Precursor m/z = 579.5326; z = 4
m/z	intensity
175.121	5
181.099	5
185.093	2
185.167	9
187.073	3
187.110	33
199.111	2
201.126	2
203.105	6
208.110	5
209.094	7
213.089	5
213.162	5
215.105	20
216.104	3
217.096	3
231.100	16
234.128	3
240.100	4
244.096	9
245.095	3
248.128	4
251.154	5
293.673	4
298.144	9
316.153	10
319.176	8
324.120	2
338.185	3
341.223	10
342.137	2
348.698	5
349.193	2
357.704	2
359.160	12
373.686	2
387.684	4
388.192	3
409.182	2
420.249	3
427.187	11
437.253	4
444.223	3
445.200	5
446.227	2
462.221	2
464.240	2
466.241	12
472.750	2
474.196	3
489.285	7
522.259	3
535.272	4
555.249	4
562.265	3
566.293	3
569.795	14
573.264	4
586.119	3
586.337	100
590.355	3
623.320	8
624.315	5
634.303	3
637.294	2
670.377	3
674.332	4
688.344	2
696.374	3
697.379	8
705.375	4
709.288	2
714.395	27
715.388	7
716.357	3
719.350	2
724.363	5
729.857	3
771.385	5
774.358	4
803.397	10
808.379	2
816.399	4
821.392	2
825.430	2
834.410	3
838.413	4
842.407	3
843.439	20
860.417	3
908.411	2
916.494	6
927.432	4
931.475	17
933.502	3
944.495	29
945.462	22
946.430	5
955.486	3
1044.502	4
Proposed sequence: LHEAEGHIVTC(cam)ETNTGEVYR 90%
Formula: C97H151N29O35S; Theoretical neutral mass: 2314.0648 Da; Precursor mass error: +15.7 ppm; Explained intensity: 9%; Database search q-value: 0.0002; Protein match: Small nuclear ribonucleoprotein Sm D3 (SNRPD3, P62318); Neutral mass: 2314.101 Da; Specificity: one end was not made by the enzyme; Order not shown by the fragments: L1-H2, E3-G6, V9-T13
Fragment annotation:
m/z 623.320: y5
m/z 175.121: y1
m/z 251.154: b2
m/z 724.363: y6
m/z 771.385: y13++
m/z 437.253: y3
m/z 387.684: b7++
m/z 838.413: y7
m/z 774.358: b7
m/z 535.272: b10-H2O++
m/z 444.223: b8++
m/z 338.185: y2
m/z 566.293: y4
m/z 562.265: b5-H2O
m/z 637.294: b6
m/z 821.392: y7-NH3

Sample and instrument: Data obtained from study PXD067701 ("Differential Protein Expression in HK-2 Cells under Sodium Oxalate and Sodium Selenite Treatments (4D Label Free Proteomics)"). The sample was obtained from Homo sapiens. Sample conditions: strain: HK-2; material: cells. Protein digestion was performed with trypsin. The fragmentation method was HCD, and the measurements were made on Q Exactive.